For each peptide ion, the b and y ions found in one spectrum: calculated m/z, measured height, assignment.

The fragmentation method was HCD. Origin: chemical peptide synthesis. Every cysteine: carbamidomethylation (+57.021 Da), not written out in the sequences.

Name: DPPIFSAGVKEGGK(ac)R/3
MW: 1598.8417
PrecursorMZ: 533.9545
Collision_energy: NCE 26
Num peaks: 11
213.087 8 b2
310.140 2 b3
459.267 1 y4
515.786 3 y10++
588.310 2 y5
589.320 15 y11++
645.862 9 y12++
694.388 100 y13++
716.405 2 y6
872.495 2 y8
1177.632 1 y11

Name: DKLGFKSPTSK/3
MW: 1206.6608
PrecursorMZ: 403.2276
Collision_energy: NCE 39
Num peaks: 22
147.113 63 y1
207.621 3 b4++
216.626 45 y4++
234.145 100 y2
244.129 38 b2
260.142 3 y5++
324.190 6 y6++
335.193 63 y3
357.213 21 b3
388.719 4 b7++
397.724 3 y7++
414.235 39 b4
426.235 13 y8++
432.245 96 y4
482.777 4 y9++
519.277 76 y5
561.303 8 b5
647.372 18 y6
689.398 2 b6
776.430 2 b7
794.441 3 y7
851.462 9 y8

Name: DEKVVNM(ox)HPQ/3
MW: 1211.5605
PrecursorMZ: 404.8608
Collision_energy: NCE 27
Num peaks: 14
147.076 40 y1
244.129 89 y2
245.077 21 b2
321.637 9 y5++
373.172 27 b3
381.188 18 y3
472.240 100 b4
484.753 84 y8++
528.224 44 y4
533.753 6 b9++
549.274 15 y9++
571.309 20 b5
642.266 60 y5
741.335 18 y6

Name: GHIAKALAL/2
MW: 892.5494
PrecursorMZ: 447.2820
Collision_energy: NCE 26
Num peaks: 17
132.102 16 y1
195.088 100 b2
203.139 23 y2
289.674 2 b6++
308.172 30 b3
346.216 13 b7++
379.209 9 b4
381.735 27 b8++
387.260 1 y4
418.771 14 y8++
507.304 5 b5
515.355 7 y5
578.341 17 b6
586.392 40 y6
691.425 18 b7
699.476 48 y7
762.462 13 b8

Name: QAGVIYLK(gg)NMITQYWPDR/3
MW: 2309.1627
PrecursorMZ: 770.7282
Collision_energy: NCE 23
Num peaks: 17
200.103 19 b2
257.124 14 b3
356.193 23 b4
387.199 59 y3
469.277 17 b5
573.278 46 y4
632.340 15 b6
736.341 46 y5
745.424 20 b7
783.380 30 y11++
839.922 45 y12++
864.400 34 y6
921.454 95 y13++
965.448 100 y7
977.996 75 y14++
1056.041 56 y16++
1078.532 23 y8

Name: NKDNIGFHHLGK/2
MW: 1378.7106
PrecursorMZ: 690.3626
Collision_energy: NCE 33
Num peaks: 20
147.113 55 y1
204.134 60 y2
243.145 35 b2
317.218 45 y3
358.172 50 b3
454.277 60 y4
472.215 20 b4
532.257 45 b9++
569.294 10 y10++
585.299 20 b5
591.336 35 y5
617.310 15 b11++
633.341 30 y11++
738.405 15 y6
795.426 100 y7
908.510 15 y8
926.448 20 b8
1022.553 55 y9
1063.507 15 b9
1137.580 85 y10